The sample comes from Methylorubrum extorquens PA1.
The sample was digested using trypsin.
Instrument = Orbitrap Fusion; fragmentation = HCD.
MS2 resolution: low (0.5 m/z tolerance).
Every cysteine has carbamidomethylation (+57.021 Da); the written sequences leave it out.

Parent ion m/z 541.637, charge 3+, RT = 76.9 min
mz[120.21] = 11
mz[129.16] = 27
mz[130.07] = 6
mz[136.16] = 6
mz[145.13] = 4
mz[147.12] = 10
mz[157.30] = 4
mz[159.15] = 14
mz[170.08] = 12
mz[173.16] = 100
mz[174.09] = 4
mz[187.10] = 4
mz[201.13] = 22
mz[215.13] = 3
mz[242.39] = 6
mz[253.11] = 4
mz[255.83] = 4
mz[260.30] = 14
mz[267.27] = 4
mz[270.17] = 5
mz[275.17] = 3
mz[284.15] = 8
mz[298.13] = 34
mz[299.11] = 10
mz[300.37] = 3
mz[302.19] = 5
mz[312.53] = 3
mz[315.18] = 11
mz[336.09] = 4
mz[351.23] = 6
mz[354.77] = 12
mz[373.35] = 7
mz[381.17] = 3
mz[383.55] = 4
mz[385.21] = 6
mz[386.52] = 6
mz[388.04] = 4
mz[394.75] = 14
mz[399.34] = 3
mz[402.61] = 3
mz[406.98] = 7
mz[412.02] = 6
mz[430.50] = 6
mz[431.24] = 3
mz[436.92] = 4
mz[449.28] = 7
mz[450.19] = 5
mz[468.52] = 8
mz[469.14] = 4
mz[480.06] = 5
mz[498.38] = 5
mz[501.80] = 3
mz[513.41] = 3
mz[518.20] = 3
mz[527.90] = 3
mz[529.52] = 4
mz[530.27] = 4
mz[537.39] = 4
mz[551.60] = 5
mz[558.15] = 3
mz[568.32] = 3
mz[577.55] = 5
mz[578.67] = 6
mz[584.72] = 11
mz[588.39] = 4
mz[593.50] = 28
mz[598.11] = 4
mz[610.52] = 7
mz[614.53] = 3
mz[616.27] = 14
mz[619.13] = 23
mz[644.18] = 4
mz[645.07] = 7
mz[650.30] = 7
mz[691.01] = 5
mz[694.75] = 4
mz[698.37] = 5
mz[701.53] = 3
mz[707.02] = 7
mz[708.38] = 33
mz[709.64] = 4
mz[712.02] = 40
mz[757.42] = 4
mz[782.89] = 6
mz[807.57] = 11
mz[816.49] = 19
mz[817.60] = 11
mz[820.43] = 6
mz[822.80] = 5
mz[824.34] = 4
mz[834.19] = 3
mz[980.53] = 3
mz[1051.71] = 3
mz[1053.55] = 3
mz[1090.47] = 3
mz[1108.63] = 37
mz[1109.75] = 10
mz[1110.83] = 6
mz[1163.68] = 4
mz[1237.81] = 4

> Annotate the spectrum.
147.12 → y1 +K
260.30 → y2 +L
373.35 → y3 +L
593.50 → y5 +GY
708.38 → y6 +D
354.77 → y6++
807.57 → y7 +V
1051.71 → y9 +PF
1108.63 → y10 +G
619.13 → y11++ +K
712.02 → y12++ +W
201.13 → b2 +SL
816.49 → b7
129.16 → y1-H2O
173.16 → a2
120.21 → imm. F
136.16 → imm. Y
159.15 → imm. W
817.60 → b7 M+1
1109.75 → y10 M+1

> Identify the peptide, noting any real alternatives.
SLWKGPFVDGYLLK (0.99)

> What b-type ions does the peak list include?
b2 and b7.

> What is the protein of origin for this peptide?
Small ribosomal subunit protein uS19 (rpsS, A9W4Q5), residues 4 to 17.